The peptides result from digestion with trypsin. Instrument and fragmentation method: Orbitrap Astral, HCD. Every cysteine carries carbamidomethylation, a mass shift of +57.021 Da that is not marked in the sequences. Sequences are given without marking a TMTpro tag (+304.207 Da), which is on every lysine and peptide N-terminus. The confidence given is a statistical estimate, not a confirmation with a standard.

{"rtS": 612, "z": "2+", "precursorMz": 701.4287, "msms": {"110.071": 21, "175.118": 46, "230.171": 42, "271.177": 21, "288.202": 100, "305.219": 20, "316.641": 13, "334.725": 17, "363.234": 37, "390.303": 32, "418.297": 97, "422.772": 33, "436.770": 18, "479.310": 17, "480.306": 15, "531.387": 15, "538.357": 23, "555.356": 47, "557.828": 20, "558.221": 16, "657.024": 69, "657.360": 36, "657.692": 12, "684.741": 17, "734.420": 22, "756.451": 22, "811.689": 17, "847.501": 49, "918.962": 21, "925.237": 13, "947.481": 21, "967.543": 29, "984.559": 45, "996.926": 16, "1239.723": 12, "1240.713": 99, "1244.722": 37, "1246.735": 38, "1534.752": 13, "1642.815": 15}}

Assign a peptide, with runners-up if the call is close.
1) LHLGFIEIR | high

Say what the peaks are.
imm H = 110.071, y1 = 175.118, y2-NH3 = 271.177, y2 = 288.202, b4(2+) = 363.234, a1 = 390.303, b1 = 418.297, b5(2+) = 436.770, b2 = 555.356, b7(2+) = 557.828, y6 = 734.420, y7 = 847.501, y8 = 984.559

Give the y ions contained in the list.
y1, y2, y6, y7 and y8.